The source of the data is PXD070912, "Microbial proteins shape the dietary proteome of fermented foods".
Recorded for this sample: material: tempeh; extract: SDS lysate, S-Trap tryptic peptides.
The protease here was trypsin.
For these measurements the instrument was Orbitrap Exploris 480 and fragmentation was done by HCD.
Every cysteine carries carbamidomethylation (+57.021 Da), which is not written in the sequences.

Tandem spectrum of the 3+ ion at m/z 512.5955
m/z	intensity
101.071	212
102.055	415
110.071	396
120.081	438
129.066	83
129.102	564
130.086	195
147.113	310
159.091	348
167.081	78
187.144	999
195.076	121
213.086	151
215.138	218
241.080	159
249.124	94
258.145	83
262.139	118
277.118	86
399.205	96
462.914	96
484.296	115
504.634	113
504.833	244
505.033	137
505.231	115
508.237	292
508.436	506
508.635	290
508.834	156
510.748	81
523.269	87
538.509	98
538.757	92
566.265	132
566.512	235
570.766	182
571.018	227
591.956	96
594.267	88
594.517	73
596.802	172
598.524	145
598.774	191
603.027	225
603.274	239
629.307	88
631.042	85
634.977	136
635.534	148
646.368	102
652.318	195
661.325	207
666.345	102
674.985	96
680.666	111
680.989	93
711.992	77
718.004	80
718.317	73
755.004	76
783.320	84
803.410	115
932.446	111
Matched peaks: [(102.06, "immonium E"), (110.07, "immonium H"), (120.08, "immonium F"), (129.10, "y1-H2O"), (130.09, "y1-NH3"), (147.11, "y1"), (187.14, "a2"), (215.14, "b2"), (262.14, "y2"), (523.27, "y9^2+"), (596.80, "y10^2+"), (652.32, "y11-H2O^2+"), (661.33, "y11^2+"), (666.35, "y6"), (803.41, "y7"), (932.45, "y8")]
Peptide call: TLEFLEHAFSVDK, 99%
Mods: none | Formula: C71H106N16O22 | Precursor error: -1.4 ppm | Matched intensity: 40% | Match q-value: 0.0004 | Observed mass: 1534.765 Da | Order not shown by the fragments: T1-L2, A8-V11